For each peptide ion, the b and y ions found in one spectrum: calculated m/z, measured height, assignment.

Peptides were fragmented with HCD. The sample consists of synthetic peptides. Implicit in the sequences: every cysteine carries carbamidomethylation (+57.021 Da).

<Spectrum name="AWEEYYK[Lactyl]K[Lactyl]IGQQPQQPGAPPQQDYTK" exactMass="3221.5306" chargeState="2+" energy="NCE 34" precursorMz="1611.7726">
<mz>782.368 879.421 976.473 1042.452 1201.585 1554.755</mz>
<abundance>56 80 999 80 412 88</abundance>
<annotation>"y6" "y7" "y8" "b7" "y11" "y14"</annotation>
</Spectrum>

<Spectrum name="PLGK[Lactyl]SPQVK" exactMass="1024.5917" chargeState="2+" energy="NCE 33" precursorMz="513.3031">
<mz>147.113 211.144 246.181 268.166 326.687 374.240 408.235 440.250 464.777 468.282 471.293 555.314 558.325 652.366 758.441 780.425 815.462 879.493 928.546</mz>
<abundance>172 210 98 61 9 18 11 14 26 85 400 113 214 18 66 111 999 22 473</abundance>
<annotation>"y1" "b2" "y2" "b3" "b6(2+)" "y3" "y7(2+)" "b8(2+)" "y8(2+)" "b4" "y4" "b5" "y5" "b6" "y6" "b7" "y7" "b8" "y8"</annotation>
</Spectrum>

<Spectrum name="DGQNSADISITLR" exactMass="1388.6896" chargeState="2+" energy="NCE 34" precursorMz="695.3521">
<mz>173.056 175.119 288.203 301.114 389.251 502.189 502.335 589.367 702.451 817.478 888.515 975.547 1089.590</mz>
<abundance>361 893 218 218 505 93 187 983 843 999 867 999 917</abundance>
<annotation>"b2" "y1" "y2" "b3" "y3" "b5" "y4" "y5" "y6" "y7" "y8" "y9" "y10"</annotation>
</Spectrum>

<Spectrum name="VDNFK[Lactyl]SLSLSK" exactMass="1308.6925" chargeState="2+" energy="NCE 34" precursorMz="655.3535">
<mz>147.113 215.103 234.145 329.146 347.229 434.261 476.214 491.284 547.345 634.377 834.493 981.562 1095.604 1210.631</mz>
<abundance>465 456 495 374 164 490 71 70 230 999 808 305 227 255</abundance>
<annotation>"y1" "b2" "y2" "b3" "y3" "y4" "b4" "y8(2+)" "y5" "y6" "y7" "y8" "y9" "y10"</annotation>
</Spectrum>

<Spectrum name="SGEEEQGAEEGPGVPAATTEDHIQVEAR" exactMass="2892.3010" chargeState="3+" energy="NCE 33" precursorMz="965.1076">
<mz>145.061 175.119 246.156 274.103 358.208 375.199 403.146 474.267 484.251 532.189 599.297 602.326 649.820 660.247 685.339 715.410 717.269 720.857 769.384 788.306 852.469 895.955 917.348 924.466 967.496 988.987 1096.538 1117.538 1197.586 1298.634 1369.671 1440.708 1537.760</mz>
<abundance>72 68 158 177 113 83 100 61 28 89 36 178 80 64 98 104 32 40 852 38 264 76 33 87 103 40 101 32 152 198 115 72 999</abundance>
<annotation>"b2" "y1" "y2" "b3" "y6(2+)" "y3" "b4" "y4" "y8(2+)" "b5" "y10(2+)" "y5" "y11(2+)" "b6" "y12(2+)" "y6" "b7" "y13(2+)" "y14(2+)" "b8" "y7" "y17(2+)" "b9" "y18(2+)" "y8" "y19(2+)" "y9" "y22(2+)" "y10" "y11" "y12" "y13" "y14"</annotation>
</Spectrum>

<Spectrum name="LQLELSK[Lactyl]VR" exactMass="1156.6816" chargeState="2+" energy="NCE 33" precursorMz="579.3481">
<mz>175.119 242.150 274.187 337.713 355.234 474.303 484.277 561.336 674.420 803.462 916.546 1044.605</mz>
<abundance>155 423 38 5 48 49 17 230 297 427 999 31</abundance>
<annotation>"y1" "b2" "y2" "y5(2+)" "b3" "y3" "b4" "y4" "y5" "y6" "y7" "y8"</annotation>
</Spectrum>

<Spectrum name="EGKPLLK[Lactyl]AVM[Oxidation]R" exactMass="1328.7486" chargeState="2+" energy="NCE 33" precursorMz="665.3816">
<mz>175.119 315.166 322.154 403.234 412.219 421.223 492.260 508.302 525.303 572.350 638.387 692.376 805.460 909.540 918.544 1015.597</mz>
<abundance>155 70 31 34 28 65 149 399 32 105 31 201 245 31 124 999</abundance>
<annotation>"y1" "b3" "y2" "y6(2+)" "b4" "y3" "y4" "y8(2+)" "b5" "y9(2+)" "b6" "y5" "y6" "b8" "y7" "y8"</annotation>
</Spectrum>

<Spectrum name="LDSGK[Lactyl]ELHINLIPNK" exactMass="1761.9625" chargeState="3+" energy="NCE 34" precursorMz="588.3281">
<mz>147.113 229.118 261.156 287.148 316.150 358.208 471.293 474.785 476.740 584.377 590.304 595.848 695.906 698.420 702.330 724.417 767.933 811.504 825.446 948.562 952.473 1061.647 1065.557 1179.600 1190.689 1292.684</mz>
<abundance>81 255 126 48 17 999 64 25 9 21 14 15 12 48 12 31 53 42 49 43 75 16 98 126 20 136</abundance>
<annotation>"y1" "b2" "y2" "b5(2+)" "b3" "y3" "y4" "y8(2+)" "b8(2+)" "y5" "b10(2+)" "y10(2+)" "y11(2+)" "y6" "b6" "y12(2+)" "y13(2+)" "y7" "y14(2+)" "y8" "b8" "y9" "b9" "b10" "y10" "b11"</annotation>
</Spectrum>

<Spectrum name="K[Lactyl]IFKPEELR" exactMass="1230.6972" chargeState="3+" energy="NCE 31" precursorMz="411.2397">
<mz>209.126 288.203 295.189 314.207 322.174 343.715 386.222 417.246 459.756 461.276 516.298 529.300 546.288 643.341 686.424 771.436 918.504</mz>
<abundance>36 299 80 279 327 35 174 255 237 138 72 39 115 999 5 106 15</abundance>
<annotation>"y3(2+)" "y2" "b4(2+)" "b2" "y5(2+)" "b5(2+)" "y6(2+)" "y3" "y7(2+)" "b3" "y8(2+)" "b8(2+)" "y4" "y5" "b5" "y6" "y7"</annotation>
</Spectrum>

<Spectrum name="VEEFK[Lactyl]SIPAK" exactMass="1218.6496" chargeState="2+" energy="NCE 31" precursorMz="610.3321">
<mz>147.113 218.150 229.118 315.203 353.176 358.161 358.221 428.287 431.755 505.229 515.319 537.279 715.435 862.503 991.546 1073.551 1120.589</mz>
<abundance>196 103 635 999 11 105 13 112 64 9 208 23 183 219 389 3 102</abundance>
<annotation>"y1" "y2" "b2" "y3" "b5(2+)" "b3" "y6(2+)" "y4" "y7(2+)" "b4" "y5" "b9(2+)" "y6" "y7" "y8" "b9" "y9"</annotation>
</Spectrum>

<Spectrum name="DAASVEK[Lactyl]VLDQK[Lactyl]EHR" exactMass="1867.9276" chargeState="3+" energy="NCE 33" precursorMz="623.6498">
<mz>175.119 187.071 258.108 312.178 345.140 385.201 387.187 441.220 442.715 499.257 548.791 641.337 648.849 713.370 762.904 769.395 806.420 841.939 884.422 997.506 1096.575 1296.691 1425.733</mz>
<abundance>330 999 218 219 63 48 33 153 29 99 96 145 244 359 179 339 338 250 566 868 617 171 95</abundance>
<annotation>"y1" "b2" "b3" "y2" "b4" "y5(2+)" "b7(2+)" "y3" "y6(2+)" "y7(2+)" "y8(2+)" "y4" "y9(2+)" "y10(2+)" "y11(2+)" "y5" "y12(2+)" "y13(2+)" "y6" "y7" "y8" "y9" "y10"</annotation>
</Spectrum>

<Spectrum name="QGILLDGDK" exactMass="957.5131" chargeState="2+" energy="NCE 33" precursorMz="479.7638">
<mz>147.113 186.087 262.140 299.171 319.161 330.682 434.188 547.272 660.356 773.440 812.415 830.462</mz>
<abundance>657 185 173 165 975 30 918 999 807 199 44 171</abundance>
<annotation>"y1" "b2" "y2" "b3" "y3" "y6(2+)" "y4" "y5" "y6" "y7" "b8" "y8"</annotation>
</Spectrum>